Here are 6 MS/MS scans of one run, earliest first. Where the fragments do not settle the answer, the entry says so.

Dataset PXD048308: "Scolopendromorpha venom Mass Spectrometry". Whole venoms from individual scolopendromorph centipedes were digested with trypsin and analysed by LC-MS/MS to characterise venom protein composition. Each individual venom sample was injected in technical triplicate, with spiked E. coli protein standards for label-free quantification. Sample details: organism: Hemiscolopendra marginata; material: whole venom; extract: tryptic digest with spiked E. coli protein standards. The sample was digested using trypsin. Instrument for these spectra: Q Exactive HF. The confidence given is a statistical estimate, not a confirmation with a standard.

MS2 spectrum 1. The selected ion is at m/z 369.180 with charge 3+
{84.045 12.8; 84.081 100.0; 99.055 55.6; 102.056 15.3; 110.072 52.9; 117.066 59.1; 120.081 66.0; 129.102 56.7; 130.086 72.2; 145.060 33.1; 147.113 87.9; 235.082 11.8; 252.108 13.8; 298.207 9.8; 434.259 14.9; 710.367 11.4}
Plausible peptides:
  GSNHFESTVK [90%]
Bond coverage: 4 of 9
Assigned peaks:
- 84.045: imm E-H2O
- 84.081: imm K-NH3
- 102.056: imm E
- 110.072: imm H
- 117.066: a2
- 120.081: imm F
- 129.102: y1-H2O
- 130.086: y1-NH3
- 145.060: b2
- 147.113: y1
- 252.108: internal-NH
- 434.259: y4
- 710.367: y6

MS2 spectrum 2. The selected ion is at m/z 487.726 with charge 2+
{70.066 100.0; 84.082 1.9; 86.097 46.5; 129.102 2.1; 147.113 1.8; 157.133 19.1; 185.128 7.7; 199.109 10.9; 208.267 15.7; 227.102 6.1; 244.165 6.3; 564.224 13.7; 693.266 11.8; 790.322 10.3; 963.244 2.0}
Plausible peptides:
  LAPEC[Carbamidomethyl]C[Carbamidomethyl]PK [99%]
Bond coverage: 5 of 7
Assigned peaks:
- 70.066: imm P
- 84.082: imm K-NH3
- 86.097: imm L/I
- 129.102: y1-H2O
- 147.113: y1
- 157.133: a2
- 185.128: b2
- 199.109: internal-PE-CO
- 227.102: internal-PE
- 244.165: y2
- 564.224: y4
- 693.266: y5
- 790.322: y6

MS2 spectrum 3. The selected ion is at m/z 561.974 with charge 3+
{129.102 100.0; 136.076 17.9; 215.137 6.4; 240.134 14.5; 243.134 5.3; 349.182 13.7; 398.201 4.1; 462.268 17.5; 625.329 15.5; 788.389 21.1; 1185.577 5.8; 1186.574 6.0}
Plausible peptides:
  IEKKPDGKYYISSR [90%]
Bond coverage: 6 of 13
Assigned peaks:
- 136.076: imm Y
- 215.137: a2
- 243.134: b2
- 349.182: y3
- 398.201: internal-KPDG
- 462.268: y4
- 625.329: y5
- 788.389: y6
- 1185.577: y10
- 1186.574: y10 isotope

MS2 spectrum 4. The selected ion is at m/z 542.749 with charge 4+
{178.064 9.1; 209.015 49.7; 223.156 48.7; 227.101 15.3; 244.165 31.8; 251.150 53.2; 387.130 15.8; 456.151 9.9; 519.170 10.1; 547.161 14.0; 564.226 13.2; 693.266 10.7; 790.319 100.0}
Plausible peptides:
  HLENNRC[Carbamidomethyl]NQVLPEC[Carbamidomethyl]C[Carbamidomethyl]PK [90%]
Bond coverage: 5 of 16
Assigned peaks:
- 223.156: a2
- 227.101: internal-PE
- 244.165: y2
- 251.150: b2
- 387.130: internal-PEC[Carbamidomethyl]
- 547.161: internal-PEC[Carbamidomethyl]C[Carbamidomethyl]
- 564.226: y4
- 693.266: y5
- 790.319: y6

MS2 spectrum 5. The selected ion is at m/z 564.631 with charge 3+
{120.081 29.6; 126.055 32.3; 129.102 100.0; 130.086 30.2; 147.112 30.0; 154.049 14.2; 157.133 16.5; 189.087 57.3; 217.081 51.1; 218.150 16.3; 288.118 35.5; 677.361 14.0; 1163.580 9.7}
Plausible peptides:
  SEAIKTTFHTMLNAK [90%]
Bond coverage: 6 of 14
Assigned peaks:
- 120.081: imm F
- 129.102: y1-H2O
- 130.086: y1-NH3
- 147.112: y1
- 189.087: a2
- 217.081: b2
- 218.150: y2
- 288.118: b3
- 677.361: y6
- 1163.580: y10

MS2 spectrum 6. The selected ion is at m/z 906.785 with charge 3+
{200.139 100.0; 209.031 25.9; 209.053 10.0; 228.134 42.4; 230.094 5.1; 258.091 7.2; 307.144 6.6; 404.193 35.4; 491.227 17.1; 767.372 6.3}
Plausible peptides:
  NIVSTIDHYKQHWETVLYSPC[Carbamidomethyl]K [60%]
Assigned peaks:
- 200.139: a2
- 228.134: b2
- 230.094: internal-PC[Carbamidomethyl]-CO
- 258.091: internal-PC[Carbamidomethyl]
- 307.144: y2
- 404.193: y3
- 491.227: y4
- 767.372: y6